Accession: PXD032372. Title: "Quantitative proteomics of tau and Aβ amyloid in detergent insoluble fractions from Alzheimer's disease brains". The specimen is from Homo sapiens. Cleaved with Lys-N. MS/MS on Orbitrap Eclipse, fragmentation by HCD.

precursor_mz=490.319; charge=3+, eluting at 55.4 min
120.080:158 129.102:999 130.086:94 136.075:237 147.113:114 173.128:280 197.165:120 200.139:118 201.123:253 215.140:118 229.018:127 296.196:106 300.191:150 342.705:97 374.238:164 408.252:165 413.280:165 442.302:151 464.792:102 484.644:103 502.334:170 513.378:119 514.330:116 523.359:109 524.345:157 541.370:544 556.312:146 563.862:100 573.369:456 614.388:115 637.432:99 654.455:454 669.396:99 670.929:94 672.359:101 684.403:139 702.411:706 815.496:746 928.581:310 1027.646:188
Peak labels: 129.102 [y1-H2O]; 130.086 [y1-NH3]; 147.113 [y1]; 173.128 [TV-CO internal]; 200.139 [AK internal]; 201.123 [TV internal]; 215.140 [LT internal]; 300.191 [TVV internal]; 342.705 [y6-H2O²⁺]; 374.238 [y3]; 408.252 [y7²⁺]; 442.302 [b4]; 464.792 [y8²⁺]; 484.644 [precursor-NH3³⁺]; 502.334 [y4]; 513.378 [a5]; 514.330 [y9²⁺]; 523.359 [b5-H2O]; 524.345 [b5-NH3]; 541.370 [b5]; 563.862 [y10²⁺]; 573.369 [y5]; 614.388 [y11²⁺]; 637.432 [b6-NH3]; 654.455 [b6]; 670.929 [y12²⁺]; 684.403 [y6-H2O]; 702.411 [y6]; 815.496 [y7]; 928.581 [y8]; 1027.646 [y9]
Rank 1: KLTVVILEAKNLK [high]
Mods: none
Molecular formula: C68H125N17O18
Precursor neutral mass: 1467.935 Da